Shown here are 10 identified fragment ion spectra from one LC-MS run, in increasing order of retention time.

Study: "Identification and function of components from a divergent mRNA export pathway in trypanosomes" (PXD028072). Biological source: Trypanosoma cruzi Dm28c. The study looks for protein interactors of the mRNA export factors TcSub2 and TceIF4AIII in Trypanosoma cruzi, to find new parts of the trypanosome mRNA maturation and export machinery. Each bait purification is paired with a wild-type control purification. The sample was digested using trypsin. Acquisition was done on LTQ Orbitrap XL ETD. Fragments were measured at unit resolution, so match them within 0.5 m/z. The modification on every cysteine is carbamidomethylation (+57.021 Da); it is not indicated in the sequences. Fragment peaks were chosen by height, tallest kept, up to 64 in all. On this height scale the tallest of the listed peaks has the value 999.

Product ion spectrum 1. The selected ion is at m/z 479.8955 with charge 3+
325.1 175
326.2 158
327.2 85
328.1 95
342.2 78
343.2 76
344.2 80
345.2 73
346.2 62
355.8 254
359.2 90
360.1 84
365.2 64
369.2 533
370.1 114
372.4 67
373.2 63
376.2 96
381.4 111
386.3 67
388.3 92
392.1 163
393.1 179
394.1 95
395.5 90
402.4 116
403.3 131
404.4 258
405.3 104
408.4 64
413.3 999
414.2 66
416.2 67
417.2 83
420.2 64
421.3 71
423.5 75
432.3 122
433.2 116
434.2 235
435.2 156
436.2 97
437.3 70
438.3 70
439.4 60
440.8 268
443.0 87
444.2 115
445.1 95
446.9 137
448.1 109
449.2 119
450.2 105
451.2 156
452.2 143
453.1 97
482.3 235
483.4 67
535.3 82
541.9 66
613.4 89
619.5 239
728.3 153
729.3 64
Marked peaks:
355.8  y6 2+ or b6-H2O 2+
369.2  y3
370.1  y3 isotope
482.3  y4
483.4  y4 isotope
535.3  b9 2+
613.4  y5
619.5  y10 2+
728.3  b6
729.3  b6 isotope
Sequences that fit:
1. SLHEM(+15.99)NPMLGHR | 90%
Modifications: oxidation on M5 | Chemical formula: C59H96N20O18S2 | Calculated mass: 1436.6653 Da | Error: -0.4 ppm | Bonds covered: 5 of 11 | Protein's organism: Trypanosoma cruzi

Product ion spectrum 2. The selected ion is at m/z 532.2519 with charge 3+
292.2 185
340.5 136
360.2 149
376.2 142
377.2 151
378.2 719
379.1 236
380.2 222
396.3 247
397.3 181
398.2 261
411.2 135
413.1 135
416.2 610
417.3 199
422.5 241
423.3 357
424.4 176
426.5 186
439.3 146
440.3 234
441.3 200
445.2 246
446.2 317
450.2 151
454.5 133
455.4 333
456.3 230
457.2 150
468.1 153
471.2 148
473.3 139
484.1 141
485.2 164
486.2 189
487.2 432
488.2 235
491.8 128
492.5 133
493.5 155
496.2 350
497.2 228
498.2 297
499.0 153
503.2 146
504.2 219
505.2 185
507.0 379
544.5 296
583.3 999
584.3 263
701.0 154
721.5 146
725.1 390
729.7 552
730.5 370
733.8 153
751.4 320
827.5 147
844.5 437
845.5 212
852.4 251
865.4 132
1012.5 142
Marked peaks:
292.2  b5 2+
376.2  b7 2+
416.2  y4
417.3  y4 isotope
507.0  y9 2+
544.5  y5
583.3  b5
584.3  b5 isotope
701.0  y12 2+
725.1  b13 2+
729.7  y13 2+
730.5  y6
751.4  b7
844.5  y7
845.5  y7 isotope
865.4  b8
1012.5  y9
Sequences that fit:
1. HGEVCPANWKPGDK | 99%
Modifications: only the fixed ones | Chemical formula: C69H103N21O21S | Calculated mass: 1593.7358 Da | Error: -1.2 ppm | Bonds covered: 8 of 13

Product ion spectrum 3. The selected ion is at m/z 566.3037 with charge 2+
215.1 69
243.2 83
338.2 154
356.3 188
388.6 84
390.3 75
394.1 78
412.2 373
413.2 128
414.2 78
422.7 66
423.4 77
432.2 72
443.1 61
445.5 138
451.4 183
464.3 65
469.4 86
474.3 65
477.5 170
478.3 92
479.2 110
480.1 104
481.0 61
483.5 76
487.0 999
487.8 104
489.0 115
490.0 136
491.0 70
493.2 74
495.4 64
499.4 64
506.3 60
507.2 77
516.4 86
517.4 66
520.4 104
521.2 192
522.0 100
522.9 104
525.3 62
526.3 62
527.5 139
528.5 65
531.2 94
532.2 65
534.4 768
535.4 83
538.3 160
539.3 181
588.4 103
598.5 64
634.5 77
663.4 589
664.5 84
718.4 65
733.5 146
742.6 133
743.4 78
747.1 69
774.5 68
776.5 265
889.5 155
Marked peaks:
243.2  b2
338.2  b3-H2O
356.3  b3
390.3  y3
445.5  y8 2+
451.4  b4-H2O
469.4  b4
516.4  y5-H2O
534.4  y5
535.4  y5 isotope
598.5  b5
663.4  y6
664.5  y6 isotope
742.6  b7
776.5  y7
889.5  y8
Sequences that fit:
1. EILLEGSTNR | 99%
Modifications: none | Chemical formula: C47H82N14O18 | Calculated mass: 1130.5932 Da | Error: -0.3 ppm | Bonds covered: 5 of 9 | Protein's organism: Trypanosoma cruzi

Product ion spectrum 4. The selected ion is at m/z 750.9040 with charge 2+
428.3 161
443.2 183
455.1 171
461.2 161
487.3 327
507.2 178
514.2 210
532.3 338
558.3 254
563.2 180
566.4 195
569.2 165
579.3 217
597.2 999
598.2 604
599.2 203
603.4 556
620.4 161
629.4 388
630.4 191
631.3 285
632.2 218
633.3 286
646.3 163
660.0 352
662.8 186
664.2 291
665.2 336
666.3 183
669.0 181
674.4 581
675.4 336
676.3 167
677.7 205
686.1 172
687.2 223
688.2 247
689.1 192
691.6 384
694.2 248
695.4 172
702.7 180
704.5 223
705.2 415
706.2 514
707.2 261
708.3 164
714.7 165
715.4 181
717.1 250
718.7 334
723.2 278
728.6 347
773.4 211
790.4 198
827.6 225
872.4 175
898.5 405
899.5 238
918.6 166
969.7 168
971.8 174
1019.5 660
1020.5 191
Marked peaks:
443.2  b4-H2O
461.2  b4
487.3  y4
514.2  b5-H2O
532.3  b5
558.3  y5
603.4  b6
629.4  y6
630.4  y6 isotope
674.4  b7
675.4  b7 isotope
728.6  y7
773.4  b8
827.6  y8
872.4  b9
898.5  y9
899.5  y9 isotope
969.7  y10
Sequences that fit:
1. (+42.01)-TSTEAAAVVAAPSKR | 99%
Modifications: acetylation on the N-terminus | Chemical formula: C63H109N19O23 | Calculated mass: 1499.7944 Da | Error: -0.6 ppm | Bonds covered: 8 of 14 | Protein's organism: Trypanosoma cruzi

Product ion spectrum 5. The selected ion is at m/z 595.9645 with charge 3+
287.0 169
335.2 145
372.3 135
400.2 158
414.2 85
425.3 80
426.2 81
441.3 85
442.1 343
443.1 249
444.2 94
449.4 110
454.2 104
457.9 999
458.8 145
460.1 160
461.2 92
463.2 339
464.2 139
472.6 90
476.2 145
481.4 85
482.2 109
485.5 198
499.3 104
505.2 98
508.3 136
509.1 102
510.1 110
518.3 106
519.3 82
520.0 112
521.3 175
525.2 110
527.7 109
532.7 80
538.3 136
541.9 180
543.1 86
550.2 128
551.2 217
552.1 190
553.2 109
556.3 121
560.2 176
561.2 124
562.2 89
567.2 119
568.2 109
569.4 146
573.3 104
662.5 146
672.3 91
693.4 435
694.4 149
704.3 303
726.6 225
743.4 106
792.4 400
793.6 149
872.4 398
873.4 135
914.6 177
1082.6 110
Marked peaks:
335.2  y2
372.3  b7 2+
454.2  b4-H2O
457.9  y7 2+
463.2  y3
464.2  y3 isotope
485.5  b9 2+
525.2  b5-H2O
532.7  b10-H2O 2+
541.9  b10 2+
573.3  y4-H2O
662.5  b12 2+
672.3  b6
704.3  y5
726.6  b13 2+
743.4  b7
872.4  b8
873.4  b8 isotope
914.6  y7
1082.6  b10
Sequences that fit:
1. KLDDAEAEPLLQQCR | 99%
Modifications: only the fixed ones | Chemical formula: C74H124N22O27S | Calculated mass: 1784.8727 Da | Error: -0.6 ppm | Bonds covered: 7 of 14 | Protein's organism: Trypanosoma cruzi

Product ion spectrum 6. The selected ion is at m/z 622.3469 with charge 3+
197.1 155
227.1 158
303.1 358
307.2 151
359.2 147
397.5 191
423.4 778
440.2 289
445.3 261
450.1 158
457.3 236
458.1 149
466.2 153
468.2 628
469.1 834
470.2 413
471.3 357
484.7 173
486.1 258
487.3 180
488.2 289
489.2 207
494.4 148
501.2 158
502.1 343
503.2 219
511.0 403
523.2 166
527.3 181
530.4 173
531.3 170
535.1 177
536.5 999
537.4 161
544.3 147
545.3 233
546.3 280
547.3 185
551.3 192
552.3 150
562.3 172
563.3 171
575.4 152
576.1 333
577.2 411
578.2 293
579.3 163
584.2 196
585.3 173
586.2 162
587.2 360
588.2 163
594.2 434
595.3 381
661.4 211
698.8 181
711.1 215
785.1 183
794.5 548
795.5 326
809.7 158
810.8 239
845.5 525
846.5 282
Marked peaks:
423.4  y8 2+
445.3  y4
511.0  b9 2+
527.3  y5-NH3 or y10-H2O 2+
536.5  y10 2+
544.3  y5
661.4  b12 2+
711.1  b13 2+
794.5  b7
795.5  b7 isotope
845.5  y8
846.5  y8 isotope
Sequences that fit:
1. KLEVPVQPEPGFVGVNR | 90%
Modifications: none | Chemical formula: C85H137N23O24 | Calculated mass: 1864.0207 Da | Error: -1.0 ppm | Bonds covered: 4 of 16 | Protein's organism: Trypanosoma cruzi

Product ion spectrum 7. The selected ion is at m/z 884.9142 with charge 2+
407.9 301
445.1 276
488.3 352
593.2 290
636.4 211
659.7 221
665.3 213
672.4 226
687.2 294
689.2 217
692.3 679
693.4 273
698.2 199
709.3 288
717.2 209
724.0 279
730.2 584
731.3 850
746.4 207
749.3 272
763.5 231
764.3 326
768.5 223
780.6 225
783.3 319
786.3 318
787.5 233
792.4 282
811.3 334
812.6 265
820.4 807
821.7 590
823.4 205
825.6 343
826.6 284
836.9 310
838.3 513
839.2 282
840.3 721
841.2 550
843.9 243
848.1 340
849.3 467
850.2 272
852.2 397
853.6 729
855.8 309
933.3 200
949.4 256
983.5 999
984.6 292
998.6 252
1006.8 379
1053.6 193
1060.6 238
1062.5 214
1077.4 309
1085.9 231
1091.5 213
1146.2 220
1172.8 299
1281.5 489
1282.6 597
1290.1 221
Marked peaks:
488.3  y4
687.2  b7
692.3  y6
693.4  y6 isotope
746.4  y7-NH3
763.5  y7
768.5  b8-H2O
786.3  b8
820.4  y8
949.4  b9
983.5  y9
984.6  y9 isotope
1077.4  b11
1281.5  b13
Sequences that fit:
1. DVAEASNVYGAGFPM(+15.99)PK | 90%
Modifications: oxidation on M15 | Chemical formula: C78H117N19O26S | Calculated mass: 1767.8138 Da | Error: +0.0 ppm | Bonds covered: 6 of 16 | Protein's organism: Trypanosoma cruzi

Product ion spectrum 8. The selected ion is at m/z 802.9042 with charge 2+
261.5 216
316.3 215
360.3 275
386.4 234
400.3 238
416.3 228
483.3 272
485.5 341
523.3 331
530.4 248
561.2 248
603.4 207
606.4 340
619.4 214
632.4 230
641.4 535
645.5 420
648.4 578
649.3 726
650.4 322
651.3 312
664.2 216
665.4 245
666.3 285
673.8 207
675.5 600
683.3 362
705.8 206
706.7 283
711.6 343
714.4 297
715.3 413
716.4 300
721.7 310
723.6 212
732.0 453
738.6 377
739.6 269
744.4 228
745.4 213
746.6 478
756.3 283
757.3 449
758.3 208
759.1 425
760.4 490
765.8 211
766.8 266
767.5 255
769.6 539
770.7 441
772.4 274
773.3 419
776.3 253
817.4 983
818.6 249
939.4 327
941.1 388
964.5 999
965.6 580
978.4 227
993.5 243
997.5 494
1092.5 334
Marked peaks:
400.3  b5
416.3  y3
530.4  y5
603.4  y11 2+
641.4  b7
675.5  y13 2+
732.0  y14 2+
760.4  y7
767.5  y15 2+
817.4  y8
818.6  y8 isotope
964.5  y9
965.6  y9 isotope
1092.5  y10
Sequences that fit:
1. AAISGLQFGDDGGLQR | 99%
Modifications: none | Chemical formula: C68H109N21O24 | Calculated mass: 1603.7954 Da | Error: -1.0 ppm | Bonds covered: 10 of 15 | Protein's organism: Trypanosoma cruzi

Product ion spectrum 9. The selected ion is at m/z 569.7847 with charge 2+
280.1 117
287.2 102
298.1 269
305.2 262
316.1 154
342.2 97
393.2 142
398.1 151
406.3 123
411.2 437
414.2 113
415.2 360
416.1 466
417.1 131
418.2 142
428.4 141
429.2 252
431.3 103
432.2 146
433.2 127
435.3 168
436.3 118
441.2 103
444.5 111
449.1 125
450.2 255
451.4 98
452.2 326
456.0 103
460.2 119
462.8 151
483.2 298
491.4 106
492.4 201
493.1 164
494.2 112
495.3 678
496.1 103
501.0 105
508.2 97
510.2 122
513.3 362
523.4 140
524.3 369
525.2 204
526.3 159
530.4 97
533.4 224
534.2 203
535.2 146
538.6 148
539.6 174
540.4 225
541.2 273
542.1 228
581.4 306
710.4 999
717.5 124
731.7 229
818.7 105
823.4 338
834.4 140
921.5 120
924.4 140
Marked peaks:
287.2  y3-H2O
298.1  b3-H2O
305.2  y3
316.1  b3
411.2  b4-H2O
429.2  b4
435.3  y4-NH3
452.2  y4
462.8  y8 2+
513.3  y9 2+
581.4  y5
710.4  y6
823.4  y7
834.4  b7
921.5  b8
924.4  y8
Sequences that fit:
1. (+42.01)-ATTLEEFSAK | 99%
Modifications: acetylation on the N-terminus | Chemical formula: C50H79N11O19 | Calculated mass: 1137.5554 Da | Error: -0.5 ppm | Bonds covered: 8 of 9

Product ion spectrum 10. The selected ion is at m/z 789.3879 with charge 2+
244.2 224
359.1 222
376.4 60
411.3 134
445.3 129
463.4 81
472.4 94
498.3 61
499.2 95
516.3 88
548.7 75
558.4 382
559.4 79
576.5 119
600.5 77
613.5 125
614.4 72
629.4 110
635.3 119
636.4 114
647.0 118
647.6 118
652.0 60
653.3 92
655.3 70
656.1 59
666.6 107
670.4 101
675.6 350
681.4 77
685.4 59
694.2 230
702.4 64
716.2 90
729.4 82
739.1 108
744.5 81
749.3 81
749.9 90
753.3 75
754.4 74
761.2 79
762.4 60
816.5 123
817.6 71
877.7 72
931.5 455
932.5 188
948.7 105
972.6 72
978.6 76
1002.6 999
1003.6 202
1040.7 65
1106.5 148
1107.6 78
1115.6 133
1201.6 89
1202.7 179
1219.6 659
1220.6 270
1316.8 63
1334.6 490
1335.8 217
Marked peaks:
244.2  y2
359.1  y3
376.4  b3
445.3  b4-H2O
463.4  b4
472.4  y4
558.4  y10 2+ or b5-H2O
576.5  b5
600.5  y5
629.4  b6-H2O
647.6  b6
666.6  y12-H2O 2+
675.6  y12 2+
744.5  b7-H2O
816.5  y7
817.6  y7 isotope
931.5  y8
932.5  y8 isotope
978.6  b9
1002.6  y9
1003.6  y9 isotope
1106.5  b10
1107.6  b10 isotope
1115.6  y10
1201.6  b11-H2O
1202.7  y11
1219.6  b11
1220.6  b11 isotope
1316.8  b12-H2O
1334.6  b12
1335.8  b12 isotope
Sequences that fit:
1. DIFSLADDTQIDPK | 99%
Modifications: none | Chemical formula: C69H108N16O26 | Calculated mass: 1576.7621 Da | Error: -0.5 ppm | Bonds covered: 10 of 13 | Protein's organism: Trypanosoma cruzi